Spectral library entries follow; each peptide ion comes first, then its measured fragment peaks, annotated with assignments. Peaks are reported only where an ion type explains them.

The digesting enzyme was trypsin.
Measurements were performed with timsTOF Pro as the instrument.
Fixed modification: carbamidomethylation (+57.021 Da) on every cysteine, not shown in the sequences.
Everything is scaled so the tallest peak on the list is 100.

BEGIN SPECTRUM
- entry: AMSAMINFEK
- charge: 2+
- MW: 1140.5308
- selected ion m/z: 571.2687
#mz | Rel. Int. | Ion
258.14 | 9 | y2-H2O
272.10 | 4 | b3-H2O
276.15 | 9 | y2
290.11 | 15 | b3
343.14 | 6 | b4-H2O
359.17 | 11 | internal MIN
361.15 | 3 | b4
391.15 | 10 | internal NFE
403.19 | 7 | internal SAMI
421.15 | 2 | internal MSAM
423.22 | 25 | y3
506.24 | 2 | internal MINF
519.25 | 2 | y4-H2O
520.23 | 11 | y4-NH3
526.74 | 3 | y9-H2O^2
537.26 | 58 | y4
632.33 | 4 | y5-H2O
650.34 | 68 | y5
781.39 | 65 | y6
852.42 | 50 | y7
921.44 | 10 | y8-H2O
922.42 | 3 | y8-NH3
939.45 | 100 | y8
1070.49 | 4 | y9
END SPECTRUM
Confidence in the match: 0.99

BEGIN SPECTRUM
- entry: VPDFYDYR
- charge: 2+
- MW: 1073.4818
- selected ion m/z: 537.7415
#mz | Rel. Int. | Ion
321.15 | 9 | y2-NH3
338.18 | 66 | y2
360.15 | 4 | internal PDF
426.16 | 5 | internal DFY
431.22 | 1 | a4
436.18 | 6 | y3-NH3
453.20 | 10 | y3
459.22 | 2 | b4
488.21 | 24 | y7^2
541.19 | 5 | internal DFYD
599.24 | 4 | y4-NH3
616.26 | 30 | y4
638.24 | 17 | internal PDFYD
737.31 | 3 | b6
746.31 | 2 | y5-NH3
763.33 | 69 | y5
860.35 | 4 | y6-H2O
878.36 | 100 | y6
958.39 | 4 | y7-NH3
975.41 | 31 | y7
END SPECTRUM
Confidence in the match: 0.99